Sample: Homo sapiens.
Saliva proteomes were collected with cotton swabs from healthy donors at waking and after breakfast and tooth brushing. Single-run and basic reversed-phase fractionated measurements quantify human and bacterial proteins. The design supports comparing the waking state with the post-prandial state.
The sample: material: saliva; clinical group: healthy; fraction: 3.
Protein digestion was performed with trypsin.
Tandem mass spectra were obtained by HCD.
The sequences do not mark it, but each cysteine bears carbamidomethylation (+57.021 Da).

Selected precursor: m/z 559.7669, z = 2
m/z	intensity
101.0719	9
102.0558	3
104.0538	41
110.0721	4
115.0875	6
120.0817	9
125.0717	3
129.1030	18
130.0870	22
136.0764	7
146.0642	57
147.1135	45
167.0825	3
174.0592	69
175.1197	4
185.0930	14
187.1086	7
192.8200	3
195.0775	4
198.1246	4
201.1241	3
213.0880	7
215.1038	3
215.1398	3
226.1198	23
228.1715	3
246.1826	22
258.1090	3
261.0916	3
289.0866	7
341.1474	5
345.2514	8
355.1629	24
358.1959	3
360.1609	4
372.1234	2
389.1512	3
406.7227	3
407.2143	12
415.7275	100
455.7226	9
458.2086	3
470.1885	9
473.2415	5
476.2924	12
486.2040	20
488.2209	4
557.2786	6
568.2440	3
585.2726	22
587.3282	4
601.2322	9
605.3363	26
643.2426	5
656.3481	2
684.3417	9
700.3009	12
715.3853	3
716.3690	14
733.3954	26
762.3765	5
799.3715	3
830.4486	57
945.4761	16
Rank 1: [Acetyl]-MDPQEMVVK, very high, 99%
Formula: C47H79N11O16S2 | Precursor mass error: +4.0 ppm | Matched intensity: 87% | Cleavages seen: 8 of 8 | Taxon: Homo sapiens | Neutral mass: 1117.519 Da | Order not fixed by the main ion series: none
Peaks accounted for:
m/z 101.0719: imm. Q
m/z 102.0558: imm. E
m/z 104.0538: imm. M
m/z 129.1030: y1-H2O
m/z 130.0870: y1-NH3
m/z 146.0642: a1
m/z 147.1135: y1
m/z 174.0592: b1
m/z 185.0930: int. DP-CO
m/z 198.1246: int. PQ-CO
m/z 213.0880: int. DP
m/z 226.1198: int. PQ
m/z 228.1715: y2-H2O
m/z 246.1826: y2
m/z 258.1090: int. QE
m/z 261.0916: a2
m/z 289.0866: b2
m/z 341.1474: int. DPQ
m/z 345.2514: y3
m/z 355.1629: int. PQE
m/z 358.1959: y6-H2O²⁺
m/z 360.1609: int. EMV
m/z 389.1512: int. QEM
m/z 406.7227: y7-H2O²⁺
m/z 407.2143: y7-NH3²⁺
m/z 415.7275: y7²⁺
m/z 470.1885: int. DPQE
m/z 473.2415: y8²⁺
m/z 476.2924: y4
m/z 486.2040: int. PQEM
m/z 488.2209: int. QEMV
m/z 585.2726: int. PQEMV
m/z 587.3282: y5-H2O
m/z 605.3363: y5
m/z 643.2426: b5
m/z 684.3417: int. PQEMVV
m/z 715.3853: y6-H2O
m/z 716.3690: y6-NH3
m/z 733.3954: y6
m/z 830.4486: y7
m/z 945.4761: y8